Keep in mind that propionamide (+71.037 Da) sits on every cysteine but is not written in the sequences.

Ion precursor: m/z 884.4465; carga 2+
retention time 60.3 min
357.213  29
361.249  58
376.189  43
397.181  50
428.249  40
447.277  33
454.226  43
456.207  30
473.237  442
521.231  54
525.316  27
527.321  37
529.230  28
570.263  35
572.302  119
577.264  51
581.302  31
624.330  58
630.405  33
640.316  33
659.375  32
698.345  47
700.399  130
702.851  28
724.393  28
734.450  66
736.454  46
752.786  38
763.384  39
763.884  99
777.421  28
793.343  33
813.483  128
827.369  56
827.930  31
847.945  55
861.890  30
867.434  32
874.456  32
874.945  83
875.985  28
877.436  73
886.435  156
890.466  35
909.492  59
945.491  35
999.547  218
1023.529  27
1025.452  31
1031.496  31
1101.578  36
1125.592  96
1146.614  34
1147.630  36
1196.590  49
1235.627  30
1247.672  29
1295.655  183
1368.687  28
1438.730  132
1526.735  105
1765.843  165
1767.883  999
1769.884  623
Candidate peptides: {"IEYDTFGELKVPNDK": "confident, 99%"}
Modifications: none
Molecular formula: C80H122N18O27
Calculated mass: 1766.8727 Da
Explained intensity: 47%
Cleavages seen: 9 of 14
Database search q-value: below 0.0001
Protein: Fumarate hydratase, mitochondrial (FH, P07954)
Residues: 52-66
Observed mass: 1766.878 Da
Peaks accounted for:
357.213  29 unassigned
361.249  58 unassigned
376.189  43 y3
397.181  50 unassigned
428.249  40 int GELK
447.277  33 unassigned
454.226  43 unassigned
456.207  30 y4-NH3
473.237  442 y4
521.231  54 b4
525.316  27 unassigned
527.321  37 unassigned
529.230  28 unassigned
570.263  35 unassigned
572.302  119 y5
577.264  51 unassigned
581.302  31 unassigned
624.330  58 y11++
630.405  33 unassigned
640.316  33 unassigned
659.375  32 unassigned
698.345  47 unassigned
700.399  130 y6
702.851  28 unassigned
724.393  28 unassigned
734.450  66 unassigned
736.454  46 unassigned
752.786  38 unassigned
763.384  39 y13++
763.884  99 unassigned
777.421  28 unassigned
793.343  33 unassigned
813.483  128 y7
827.369  56 unassigned
827.930  31 unassigned
847.945  55 unassigned
861.890  30 unassigned
867.434  32 unassigned
874.456  32 unassigned
874.945  83 unassigned
875.985  28 unassigned
877.436  73 unassigned
886.435  156 unassigned
890.466  35 unassigned
909.492  59 unassigned
945.491  35 unassigned
999.547  218 y9
1023.529  27 unassigned
1025.452  31 unassigned
1031.496  31 unassigned
1101.578  36 unassigned
1125.592  96 unassigned
1146.614  34 y10
1147.630  36 unassigned
1196.590  49 b10
1235.627  30 unassigned
1247.672  29 y11
1295.655  183 b11
1368.687  28 unassigned
1438.730  132 unassigned
1526.735  105 unassigned
1765.843  165 unassigned
1767.883  999 p
1769.884  623 unassigned

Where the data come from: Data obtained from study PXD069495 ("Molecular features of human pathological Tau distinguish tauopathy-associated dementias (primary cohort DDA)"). The sample derives from Homo sapiens. Experimental condition: material: cerebral cortex; clinical group: Alzheimer disease; extract: sarkosyl-insoluble fraction. The protease here was trypsin. Analysis was carried out on timsTOF Pro.